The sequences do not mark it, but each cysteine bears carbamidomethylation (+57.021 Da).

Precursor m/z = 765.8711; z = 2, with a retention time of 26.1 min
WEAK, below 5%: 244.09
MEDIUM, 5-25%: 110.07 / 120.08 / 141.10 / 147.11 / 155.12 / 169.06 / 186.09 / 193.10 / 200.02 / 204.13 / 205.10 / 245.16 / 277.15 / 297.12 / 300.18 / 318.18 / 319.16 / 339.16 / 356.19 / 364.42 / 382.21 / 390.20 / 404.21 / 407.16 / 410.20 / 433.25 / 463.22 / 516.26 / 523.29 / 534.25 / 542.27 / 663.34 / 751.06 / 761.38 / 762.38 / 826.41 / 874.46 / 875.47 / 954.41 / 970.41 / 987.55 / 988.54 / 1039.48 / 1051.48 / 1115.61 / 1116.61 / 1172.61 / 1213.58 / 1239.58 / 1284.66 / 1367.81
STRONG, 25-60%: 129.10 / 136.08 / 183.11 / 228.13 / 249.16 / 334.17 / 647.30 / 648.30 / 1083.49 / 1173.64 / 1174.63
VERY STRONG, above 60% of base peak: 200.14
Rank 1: GFIYSHYSLGGSSR
Probability: 90%
Not ruled out: none found
PTMs: none
Calculated mass: 1529.7263 Da
Mass error: +0.9 ppm
Bond coverage: 5 of 13
Measured neutral mass: 1529.728 Da
Stretches of unproven order: G1-F2, Y4-H6, S8-L9, G10-R14
Marked peaks:
y5	463.22
y7	663.34
y8	826.41
y11	1213.58
b2	205.10
b3	318.18
Imm-H	110.07
Imm-F	120.08
Imm-Y	136.08

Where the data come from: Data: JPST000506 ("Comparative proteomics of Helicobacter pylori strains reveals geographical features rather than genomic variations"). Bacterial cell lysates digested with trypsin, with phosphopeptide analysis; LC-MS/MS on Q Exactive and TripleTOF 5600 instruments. Recorded for this sample: organism: Helicobacter pylori. Cleavage enzyme: trypsin.